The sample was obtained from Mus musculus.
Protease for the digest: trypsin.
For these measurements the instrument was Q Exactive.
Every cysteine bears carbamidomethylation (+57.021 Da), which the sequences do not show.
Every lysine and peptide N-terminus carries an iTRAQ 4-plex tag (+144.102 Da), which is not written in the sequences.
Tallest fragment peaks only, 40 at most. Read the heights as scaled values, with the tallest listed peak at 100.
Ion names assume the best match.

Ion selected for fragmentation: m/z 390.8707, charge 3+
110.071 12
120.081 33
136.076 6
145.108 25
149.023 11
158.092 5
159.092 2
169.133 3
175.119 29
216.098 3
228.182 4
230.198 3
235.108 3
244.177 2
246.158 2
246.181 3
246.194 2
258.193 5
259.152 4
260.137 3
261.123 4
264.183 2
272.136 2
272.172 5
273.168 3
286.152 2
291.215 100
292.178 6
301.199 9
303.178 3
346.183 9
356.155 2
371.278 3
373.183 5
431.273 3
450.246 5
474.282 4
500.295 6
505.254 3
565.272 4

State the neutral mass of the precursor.
In daltons, 1169.590, from (m/z − 1.00728) × 3.

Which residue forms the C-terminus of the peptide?
Arginine, symbol R.

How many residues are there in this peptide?
Number of residues: 8.

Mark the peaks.
175.119 [y1+]; 303.178 [y2+]; 450.246 [y3+]; 565.272 [y4+]; 259.152 [b1+]; 346.183 [b2+]; 158.092 [y1-NH3+]; 286.152 [y2-NH3+]; 431.273 [a3+]; 120.081 [imm(F)]; 145.108 [intact tag]

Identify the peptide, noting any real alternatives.
1. NSLFDFQR: almost certain

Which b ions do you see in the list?
b1 and b2.

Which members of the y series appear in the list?
y1, y2, y3 and y4.

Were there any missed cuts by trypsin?
Missed sites: 0.